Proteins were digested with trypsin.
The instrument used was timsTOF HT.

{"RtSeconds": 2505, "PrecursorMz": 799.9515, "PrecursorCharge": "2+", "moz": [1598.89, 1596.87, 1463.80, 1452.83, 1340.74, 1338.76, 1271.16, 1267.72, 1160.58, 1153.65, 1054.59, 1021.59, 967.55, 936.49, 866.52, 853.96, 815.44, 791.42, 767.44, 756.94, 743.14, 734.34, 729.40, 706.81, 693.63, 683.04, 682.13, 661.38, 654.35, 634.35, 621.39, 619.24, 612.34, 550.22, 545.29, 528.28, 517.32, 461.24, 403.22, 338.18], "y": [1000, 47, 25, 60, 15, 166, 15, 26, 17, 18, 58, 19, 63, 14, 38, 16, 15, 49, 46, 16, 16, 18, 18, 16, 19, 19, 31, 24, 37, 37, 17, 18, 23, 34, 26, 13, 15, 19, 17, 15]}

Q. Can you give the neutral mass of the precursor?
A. M = (m/z − 1.00728) × 2 = 1597.888 Da.

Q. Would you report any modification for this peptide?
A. No, nothing to report.

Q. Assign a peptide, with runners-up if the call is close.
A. FLANVSTVLTSKYR
How sure: 99%

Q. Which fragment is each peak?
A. 338.18 y2, 528.28 b5-NH3, 634.35 y11^2, 654.35 y5, 767.44 y6, 791.42 p-NH3^2, 815.44 b8-NH3, 866.52 y7, 967.55 y8, 1054.59 y9, 1153.65 y10, 1267.72 y11, 1338.76 y12, 1598.89 p